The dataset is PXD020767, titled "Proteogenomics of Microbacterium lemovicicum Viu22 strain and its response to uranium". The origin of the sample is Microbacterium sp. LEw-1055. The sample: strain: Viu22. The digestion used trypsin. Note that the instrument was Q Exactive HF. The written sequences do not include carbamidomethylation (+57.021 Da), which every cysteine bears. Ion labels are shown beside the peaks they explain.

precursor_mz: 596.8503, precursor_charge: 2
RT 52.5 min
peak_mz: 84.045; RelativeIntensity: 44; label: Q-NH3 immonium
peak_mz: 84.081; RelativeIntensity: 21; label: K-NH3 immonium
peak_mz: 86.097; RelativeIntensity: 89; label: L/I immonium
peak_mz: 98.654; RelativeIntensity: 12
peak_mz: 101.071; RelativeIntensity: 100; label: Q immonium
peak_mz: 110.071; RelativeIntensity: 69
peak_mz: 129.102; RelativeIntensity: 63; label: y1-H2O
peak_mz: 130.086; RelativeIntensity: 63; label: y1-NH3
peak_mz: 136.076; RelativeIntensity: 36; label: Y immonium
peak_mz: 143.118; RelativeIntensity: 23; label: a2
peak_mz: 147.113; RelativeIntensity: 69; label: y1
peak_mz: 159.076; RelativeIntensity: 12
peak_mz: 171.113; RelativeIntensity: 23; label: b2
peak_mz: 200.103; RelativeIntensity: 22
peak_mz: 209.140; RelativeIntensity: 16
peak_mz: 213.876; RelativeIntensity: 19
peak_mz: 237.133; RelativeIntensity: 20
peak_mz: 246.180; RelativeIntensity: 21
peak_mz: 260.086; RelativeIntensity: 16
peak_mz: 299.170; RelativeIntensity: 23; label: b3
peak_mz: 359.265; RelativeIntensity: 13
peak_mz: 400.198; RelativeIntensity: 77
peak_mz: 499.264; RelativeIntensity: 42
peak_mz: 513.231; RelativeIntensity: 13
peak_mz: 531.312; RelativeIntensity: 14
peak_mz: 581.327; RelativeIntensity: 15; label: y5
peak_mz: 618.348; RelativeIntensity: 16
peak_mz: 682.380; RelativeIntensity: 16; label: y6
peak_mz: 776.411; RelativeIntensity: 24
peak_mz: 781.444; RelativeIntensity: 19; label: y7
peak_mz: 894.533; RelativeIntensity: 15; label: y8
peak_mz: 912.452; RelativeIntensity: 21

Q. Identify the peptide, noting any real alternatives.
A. VAQIVTYGTIK, high, 99%
Looks chimeric with: YVHVIADGGVGTSGDIVK (3+, m/z 596.32): y2 = 246.180, y3 = 359.265, b3 = 400.198, b4 = 499.264, y5 = 531.312, y6 = 618.348, y8 = 776.411, b9 = 912.452